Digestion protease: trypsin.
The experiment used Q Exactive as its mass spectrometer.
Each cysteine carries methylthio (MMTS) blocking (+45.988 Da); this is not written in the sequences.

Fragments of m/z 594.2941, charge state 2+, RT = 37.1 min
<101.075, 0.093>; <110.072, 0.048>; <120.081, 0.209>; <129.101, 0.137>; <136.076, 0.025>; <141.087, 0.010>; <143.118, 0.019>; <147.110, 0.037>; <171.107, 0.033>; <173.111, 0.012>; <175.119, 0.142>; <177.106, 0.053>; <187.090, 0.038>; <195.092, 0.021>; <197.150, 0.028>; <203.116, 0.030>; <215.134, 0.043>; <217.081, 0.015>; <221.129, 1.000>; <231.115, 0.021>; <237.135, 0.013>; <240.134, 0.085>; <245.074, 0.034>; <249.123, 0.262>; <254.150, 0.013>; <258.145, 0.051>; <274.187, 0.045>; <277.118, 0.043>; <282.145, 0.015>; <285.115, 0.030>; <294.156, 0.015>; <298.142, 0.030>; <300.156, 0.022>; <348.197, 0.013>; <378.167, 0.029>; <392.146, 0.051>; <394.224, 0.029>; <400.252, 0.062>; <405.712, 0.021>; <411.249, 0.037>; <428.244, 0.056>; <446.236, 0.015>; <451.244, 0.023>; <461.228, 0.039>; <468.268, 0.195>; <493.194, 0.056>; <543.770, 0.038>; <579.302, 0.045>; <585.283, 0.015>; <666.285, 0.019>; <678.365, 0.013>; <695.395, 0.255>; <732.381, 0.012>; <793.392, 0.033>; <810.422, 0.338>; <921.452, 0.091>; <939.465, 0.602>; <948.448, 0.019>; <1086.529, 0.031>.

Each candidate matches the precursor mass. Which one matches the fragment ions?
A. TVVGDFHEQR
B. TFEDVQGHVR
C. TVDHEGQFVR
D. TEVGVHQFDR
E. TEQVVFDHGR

B: TFEDVQGHVR.

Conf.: high
Identified fragments:
110.07  immonium H
120.08  immonium F
175.12  y1
221.13  a2
231.12  b2-H2O
237.14  internal HV
249.12  b2
274.19  y2
277.12  internal FE
294.16  internal GHV
348.20  y6++
378.17  b3
392.15  internal FED
394.22  y3-NH3
405.71  y7++
411.25  y3
451.24  y4-NH3
461.23  y8-H2O++
468.27  y4
493.19  b4
543.77  y9++
579.30  y5-NH3
585.28  precursor-H2O++
678.37  y6-NH3
695.40  y6
793.39  y7-NH3
810.42  y7
921.45  y8-H2O
939.47  y8
1086.53  y9